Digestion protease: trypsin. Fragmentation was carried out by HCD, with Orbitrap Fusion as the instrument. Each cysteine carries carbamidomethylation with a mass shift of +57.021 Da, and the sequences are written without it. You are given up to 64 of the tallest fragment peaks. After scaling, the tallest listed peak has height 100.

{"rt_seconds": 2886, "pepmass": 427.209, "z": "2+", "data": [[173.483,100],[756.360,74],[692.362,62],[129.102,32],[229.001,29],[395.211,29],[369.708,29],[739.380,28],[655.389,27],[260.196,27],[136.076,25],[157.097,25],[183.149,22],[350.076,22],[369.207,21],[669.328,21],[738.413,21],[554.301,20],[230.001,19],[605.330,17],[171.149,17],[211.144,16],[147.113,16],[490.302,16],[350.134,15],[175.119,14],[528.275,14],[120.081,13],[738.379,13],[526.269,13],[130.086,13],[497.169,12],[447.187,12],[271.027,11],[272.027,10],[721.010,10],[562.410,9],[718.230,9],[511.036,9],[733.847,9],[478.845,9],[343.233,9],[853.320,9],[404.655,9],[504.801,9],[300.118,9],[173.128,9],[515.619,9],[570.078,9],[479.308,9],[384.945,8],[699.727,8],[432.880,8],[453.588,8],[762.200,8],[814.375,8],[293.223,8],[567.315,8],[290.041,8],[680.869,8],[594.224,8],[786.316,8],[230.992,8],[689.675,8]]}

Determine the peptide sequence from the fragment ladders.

A neutral mass of 852.403 Da follows from the precursor at m/z 427.209 with charge 2+.

y ladder, read from the C-terminal end, beginning with water plus a proton (19.018):
y1 147.113: +128.095 = K
y2 260.196: +113.083 = L/I
y4 554.301: +294.105 = a gap consistent with F + M(+15.99), or M + Y
y5 669.328: +115.027 = D
y6 756.360: +87.032 = S
Step from the last y ion to MH+: 97.05 = P

The b series is read from the N-terminus and starts from a proton (1.007):
b ion 300.118: +299.111 = residues not identified by this step
b ion 447.187: +147.069 = F
b ion 594.224: +147.037 = M(+15.99)
Last b ion to whole peptide (MH+, less water): 241.18 = a gap consistent with K + L/I

The sequence assigned to this spectrum is PSDFM(ox)LK, and its computed mass is 852.405 Da. Telling L from I takes more than these masses.

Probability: 99%
What each peak is: y6 (756.360), y6-CH4SO (692.362), y1-H2O (129.102), p-CH4SO(2+) (395.211), y2 (260.196), a2 (157.097), y5 (669.328), y4 (554.301), y5-CH4SO (605.330), y1 (147.113), y4-CH4SO (490.302), int(SDF) (350.134), Imm-F (120.081), y1-NH3 (130.086), int(SDFM(ox)) (497.169), b4 (447.187), y3-CH4SO (343.233), b3 (300.118), b5 (594.224)